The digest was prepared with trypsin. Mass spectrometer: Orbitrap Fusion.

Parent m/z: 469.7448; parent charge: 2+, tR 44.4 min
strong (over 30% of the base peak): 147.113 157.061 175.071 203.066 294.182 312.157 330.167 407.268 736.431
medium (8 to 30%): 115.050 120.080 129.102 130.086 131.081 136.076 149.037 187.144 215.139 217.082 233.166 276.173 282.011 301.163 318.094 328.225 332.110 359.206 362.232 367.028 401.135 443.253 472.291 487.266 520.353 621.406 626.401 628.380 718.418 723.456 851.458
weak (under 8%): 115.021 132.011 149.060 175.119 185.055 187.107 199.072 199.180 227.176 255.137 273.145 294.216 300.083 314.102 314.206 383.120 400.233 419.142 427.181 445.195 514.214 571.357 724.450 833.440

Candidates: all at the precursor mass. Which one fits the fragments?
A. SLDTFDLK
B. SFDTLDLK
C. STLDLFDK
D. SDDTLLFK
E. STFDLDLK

Candidate D. Matched b and y ion counts: 2 for A, 2 for B, 2 for C, 10 for D and 2 for E.

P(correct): 99%
Matched peaks: 120.080 is Imm-F, 129.102 is y1-H2O, 130.086 is y1-NH3, 147.113 is y1, 175.071 is a2, 185.055 is b2-H2O, 187.144 is int(TL-CO), 199.072 is int(DT-H2O), 199.180 is int(LL-CO), 203.066 is b2, 215.139 is int(TL), 217.082 is int(DT), 227.176 is int(LL), 276.173 is y2-H2O, 294.182 is y2, 300.083 is b3-H2O, 312.157 is int(DTL-H2O), 314.102 is int(DDT-H2O), 318.094 is b3, 328.225 is int(TLL), 330.167 is int(DTL), 332.110 is int(DDT), 401.135 is b4-H2O, 407.268 is y3, 419.142 is b4, 443.253 is int(DTLL), 445.195 is int(DDTL), 514.214 is b5-H2O, 520.353 is y4, 621.406 is y5, 718.418 is y6-H2O, 736.431 is y6, 833.440 is y7-H2O, 851.458 is y7